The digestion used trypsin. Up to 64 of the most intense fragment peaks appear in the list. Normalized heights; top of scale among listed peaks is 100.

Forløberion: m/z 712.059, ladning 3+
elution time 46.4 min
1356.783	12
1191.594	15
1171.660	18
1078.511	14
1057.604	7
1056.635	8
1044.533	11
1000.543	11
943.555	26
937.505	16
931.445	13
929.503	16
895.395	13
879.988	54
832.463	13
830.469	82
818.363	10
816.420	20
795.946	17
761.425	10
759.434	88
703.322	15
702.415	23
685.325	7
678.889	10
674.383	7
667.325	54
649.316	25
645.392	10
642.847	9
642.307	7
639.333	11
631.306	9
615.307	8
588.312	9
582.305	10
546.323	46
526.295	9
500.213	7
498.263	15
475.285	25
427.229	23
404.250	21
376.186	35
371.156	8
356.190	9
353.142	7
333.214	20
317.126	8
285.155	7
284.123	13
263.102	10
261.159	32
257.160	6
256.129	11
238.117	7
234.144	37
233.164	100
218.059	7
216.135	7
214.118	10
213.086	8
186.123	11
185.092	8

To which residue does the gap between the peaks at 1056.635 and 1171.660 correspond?
Peak-to-peak difference 115.025; matches aspartate (D), residue mass 115.027.

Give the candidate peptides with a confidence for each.
1) LFDPASFGKDLLAGGVAAAVSK - 99%

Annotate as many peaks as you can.
a2 233.164
y9 759.434
y10 830.469
y19²⁺ 879.988
y6 546.323
y2 234.144
b3 376.186
b2 261.159
y11 943.555
y5 475.285
y8 702.415
y4 404.250
y3 333.214
y13 1171.660
y17²⁺ 795.946
y20²⁺ 937.505
b11 1191.594
b10 1078.511
internal DPA 284.123
y15 1356.783
internal GK 186.123
internal PAS 256.129
internal GGV 214.118
y15²⁺ 678.889
internal FD 263.102
y7 645.392
internal PASFGK 588.312
b6 631.306
y12 1056.635
internal DP 213.086
internal DPAS 371.156
internal DP-CO 185.092
y2-H2O 216.135
internal AGGV 285.155
internal PAS-H2O 238.117

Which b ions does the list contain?
b2, b3, b6, b10 and b11.

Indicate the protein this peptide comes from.
ADP/ATP translocase (SLC25A31, M3Z106, Mustela putorius), residues 18 to 39.

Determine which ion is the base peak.
m/z 233.164 is a2: the first 2 residues (LF), charge 1+, minus CO.

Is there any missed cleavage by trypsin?
Uncut after K9; total 1.